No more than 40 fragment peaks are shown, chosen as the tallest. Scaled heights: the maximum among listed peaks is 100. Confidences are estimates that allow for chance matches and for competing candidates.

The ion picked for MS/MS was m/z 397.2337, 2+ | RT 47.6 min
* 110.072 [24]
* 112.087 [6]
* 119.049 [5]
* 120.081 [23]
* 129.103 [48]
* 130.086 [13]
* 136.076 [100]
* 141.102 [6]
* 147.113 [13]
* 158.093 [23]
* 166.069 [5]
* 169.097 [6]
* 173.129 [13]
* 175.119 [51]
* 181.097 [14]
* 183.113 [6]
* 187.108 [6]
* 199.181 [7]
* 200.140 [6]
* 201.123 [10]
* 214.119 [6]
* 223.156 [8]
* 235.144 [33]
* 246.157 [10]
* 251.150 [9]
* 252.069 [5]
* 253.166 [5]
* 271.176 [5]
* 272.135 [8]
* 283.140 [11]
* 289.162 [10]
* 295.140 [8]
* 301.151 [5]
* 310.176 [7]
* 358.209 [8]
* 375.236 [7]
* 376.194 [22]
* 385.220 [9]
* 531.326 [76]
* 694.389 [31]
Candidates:
#1 VYGVSLR, probability 0.98
Modified residues: none
Chemical formula: C36H60N10O10
Calculated monoisotopic mass: 792.4494 Da
Intensity explained: 57%
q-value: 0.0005
Order taken from the database: G3-V4, S5-L6
Peaks accounted for: 175.119 y1, 375.236 y3, 531.326 y5, 694.389 y6, 158.093 y1-NH3, 271.176 y2-NH3, 358.209 y3-NH3, 235.144 a2, 169.097 int. VS-H2O, 173.129 int. SL-CO, 183.113 int. SL-H2O, 187.108 int. VS, 201.123 int. SL, 112.087 imm(R-NH3), 136.076 imm(Y)

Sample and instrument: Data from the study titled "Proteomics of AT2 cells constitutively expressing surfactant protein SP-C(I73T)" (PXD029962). Species of origin: Mus musculus. Proteomic comparison of isolated lung alveolar type 2 cells from postnatal day 21 mice. Mice carry the surfactant protein C I73T knock-in mutation, with or without AT2-specific Emc3 deletion, and are compared with controls. The aim is to see how Emc3 loss changes the proteome altered by the mutation. Recorded for this sample: strain: C57BL/6J; material: isolated lung alveolar type 2 cells; genotype: Sftpc I73T knock-in (I73T/CreERT). Protein cleavage by trypsin. The instrument was Q Exactive HF, and the fragmentation method was HCD.